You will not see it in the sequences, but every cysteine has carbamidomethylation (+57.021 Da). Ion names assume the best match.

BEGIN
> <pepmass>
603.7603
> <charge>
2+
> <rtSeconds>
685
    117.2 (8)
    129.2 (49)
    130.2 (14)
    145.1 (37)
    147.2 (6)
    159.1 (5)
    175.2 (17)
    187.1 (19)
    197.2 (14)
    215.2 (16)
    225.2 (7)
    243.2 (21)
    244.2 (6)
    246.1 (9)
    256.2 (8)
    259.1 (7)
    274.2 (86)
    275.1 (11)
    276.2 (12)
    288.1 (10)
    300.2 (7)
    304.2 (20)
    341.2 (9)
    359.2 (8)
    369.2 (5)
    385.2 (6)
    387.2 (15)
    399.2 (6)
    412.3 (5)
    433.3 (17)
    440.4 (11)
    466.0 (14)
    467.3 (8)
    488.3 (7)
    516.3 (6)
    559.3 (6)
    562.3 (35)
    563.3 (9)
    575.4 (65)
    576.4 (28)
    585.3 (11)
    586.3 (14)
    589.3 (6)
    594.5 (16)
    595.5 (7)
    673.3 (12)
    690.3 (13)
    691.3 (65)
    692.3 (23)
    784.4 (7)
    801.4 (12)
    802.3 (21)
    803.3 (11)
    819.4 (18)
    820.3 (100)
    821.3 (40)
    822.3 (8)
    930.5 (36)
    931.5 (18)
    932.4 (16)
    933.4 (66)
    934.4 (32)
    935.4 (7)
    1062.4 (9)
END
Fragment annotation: 117.2 -> a2; 145.1 -> b2; 175.2 -> y1; 246.1 -> a3; 256.2 -> b3-H2O; 274.2 -> b3; 304.2 -> y2; 359.2 -> a4; 369.2 -> b4-H2O; 387.2 -> b4; 433.3 -> y3; 467.3 -> y7²⁺; 488.3 -> a5; 516.3 -> b5; 562.3 -> y4; 563.3 -> y4 iso1; 673.3 -> y5-H2O; 691.3 -> y5; 692.3 -> y5 iso1; 820.3 -> y6; 821.3 -> y6 iso1; 933.4 -> y7; 934.4 -> y7 iso1; 1062.4 -> y8
Peptide: SGELEQ[+0.9840]EEER
Assignment confidence: high, 98%
PTMs: deamidation on Q6 | Formula: C47H75N13O24 | Theoretical neutral mass: 1205.5048 Da | Precursor mass error: +1.0 ppm | Share of listed intensity explained: 53% | Bonds covered: 8 of 9 | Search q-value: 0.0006 | Protein match: Chromogranin-A (CHGA, P10645) | Residues: 322-331 | Order taken from the database: S1-G2

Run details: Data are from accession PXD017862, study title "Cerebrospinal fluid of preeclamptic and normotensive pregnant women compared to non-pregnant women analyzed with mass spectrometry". Species: Homo sapiens. The study asks whether pregnancy-related proteins in cerebrospinal fluid are associated with preeclampsia. CSF collected at spinal anesthesia from preeclamptic women, normotensive pregnant women and non-pregnant women was compared by label-free proteomics. CSF (1 mL) taken before anesthetic administration, centrifuged within one hour, stored at -80 °C; label-free LC-MS/MS on an Orbitrap Fusion Lumos. Conditions of this sample: material: cerebrospinal fluid; clinical group: non-pregnant. Digestion protease: trypsin. Instrument and fragmentation method: Orbitrap Fusion Lumos, HCD. Fragment masses are of low resolution, good to about 0.5 m/z.